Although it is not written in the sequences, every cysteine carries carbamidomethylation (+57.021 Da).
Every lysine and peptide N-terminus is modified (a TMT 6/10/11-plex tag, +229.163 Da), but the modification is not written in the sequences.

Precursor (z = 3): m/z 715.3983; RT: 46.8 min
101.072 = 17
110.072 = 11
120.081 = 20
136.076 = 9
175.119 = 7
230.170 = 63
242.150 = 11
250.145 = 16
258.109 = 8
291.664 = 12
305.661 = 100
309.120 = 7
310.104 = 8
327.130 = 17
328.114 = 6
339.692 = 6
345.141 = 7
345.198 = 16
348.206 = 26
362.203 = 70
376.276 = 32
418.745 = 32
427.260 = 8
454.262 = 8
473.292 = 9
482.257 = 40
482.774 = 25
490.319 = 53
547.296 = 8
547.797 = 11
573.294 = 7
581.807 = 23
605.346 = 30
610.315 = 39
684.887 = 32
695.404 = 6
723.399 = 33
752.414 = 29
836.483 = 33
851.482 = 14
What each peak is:
  376.276 y_1 +K
  490.319 y_2 +N
  605.346 y_3 +D
  752.414 y_4 +F
  851.482 y_5 +V
  345.198 b_1 +D
  482.257 b_2 +H
  610.315 b_3 +Q
  305.661 b_3^2+
  723.399 b_4 +L
  362.203 b_4^2+
  836.483 b_5 +L
  418.745 b_5^2+
  482.774 b_6^2+ +Q
  547.296 b_7^2+ +E
  473.292 y_2-17
  581.807 b_8-18^2+
  454.262 a_2
  695.404 a_4
  242.150 internal-QL
  258.109 internal-QE
  327.130 internal-QES-18
  345.141 internal-QES
  101.072 immonium Q
  110.072 immonium H
  120.081 immonium F
  230.170 intact tag
  547.797 b_7^2+ M+1
Likeliest peptide: DHQLLQESLVFDNK
Certainty: very strong, 99%
PTMs: only the fixed ones | Elemental formula: C90[13C]8H156N22[15N]2O29 | Explained intensity: 84% | Cleavages seen: 12 of 13 | Species: Mus musculus | Observed mass: 2143.173 Da

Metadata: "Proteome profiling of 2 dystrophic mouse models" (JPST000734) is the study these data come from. Taxonomy: Mus musculus. Cleaved with trypsin. Which instrument and fragmentation? Q Exactive and HCD.